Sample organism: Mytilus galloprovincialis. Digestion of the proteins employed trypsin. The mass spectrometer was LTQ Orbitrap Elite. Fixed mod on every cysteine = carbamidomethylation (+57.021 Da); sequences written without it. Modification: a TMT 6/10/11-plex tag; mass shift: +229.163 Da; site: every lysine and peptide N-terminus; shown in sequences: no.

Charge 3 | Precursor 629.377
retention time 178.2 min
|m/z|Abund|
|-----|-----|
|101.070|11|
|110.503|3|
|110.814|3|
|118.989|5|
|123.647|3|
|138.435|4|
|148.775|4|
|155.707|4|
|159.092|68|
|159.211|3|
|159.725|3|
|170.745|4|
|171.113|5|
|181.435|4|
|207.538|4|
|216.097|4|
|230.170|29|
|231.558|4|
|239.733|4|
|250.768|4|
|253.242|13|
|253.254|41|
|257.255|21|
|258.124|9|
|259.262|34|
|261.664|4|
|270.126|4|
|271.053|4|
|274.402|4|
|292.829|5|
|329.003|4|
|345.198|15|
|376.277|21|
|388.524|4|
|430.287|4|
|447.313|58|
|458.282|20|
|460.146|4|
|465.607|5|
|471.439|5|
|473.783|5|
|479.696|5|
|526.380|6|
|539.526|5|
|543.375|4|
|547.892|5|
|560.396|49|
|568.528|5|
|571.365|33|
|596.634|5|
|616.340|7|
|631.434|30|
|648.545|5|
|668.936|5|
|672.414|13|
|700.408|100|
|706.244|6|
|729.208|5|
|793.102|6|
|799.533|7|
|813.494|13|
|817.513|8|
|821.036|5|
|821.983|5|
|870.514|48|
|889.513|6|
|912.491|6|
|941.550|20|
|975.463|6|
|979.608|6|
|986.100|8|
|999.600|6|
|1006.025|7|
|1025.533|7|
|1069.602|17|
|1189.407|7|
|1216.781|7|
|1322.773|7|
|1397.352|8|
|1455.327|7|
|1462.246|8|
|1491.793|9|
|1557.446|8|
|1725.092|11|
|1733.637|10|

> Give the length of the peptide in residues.
13 amino acid residues.

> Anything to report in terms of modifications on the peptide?
The answer is no.

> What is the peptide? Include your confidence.
DILEIGAQWAIAK
Estimated probability: 99%

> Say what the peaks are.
{"imm. Q": 101.070, "imm. W": 159.092, "int. IG": 171.113, "cleaved tag": 230.170, "int. WA": 258.124, "b1+": 345.198, "y1+": 376.277, "a2+": 430.287, "y2+": 447.313, "b2+": 458.282, "a3+": 543.375, "y3+": 560.396, "b3+": 571.365, "y4+": 631.434, "a4+": 672.414, "b4+": 700.408, "b5+": 813.494, "y5+": 817.513, "b6+": 870.514, "b7+": 941.550, "b8+": 1069.602}

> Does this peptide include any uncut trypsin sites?
Missed cleavages: none.

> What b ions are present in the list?
b1, b2, b3, b4, b5, b6, b7 and b8.

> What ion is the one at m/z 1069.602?
m/z 1069.602 is identified as b8+, representing the first 8 residues (DILEIGAQ), charge 1+.

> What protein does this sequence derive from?
26S proteasome non-ATPase regulatory subunit 8 (MGAL_10B056251, A0A8B6CYZ6), residues 62 to 74.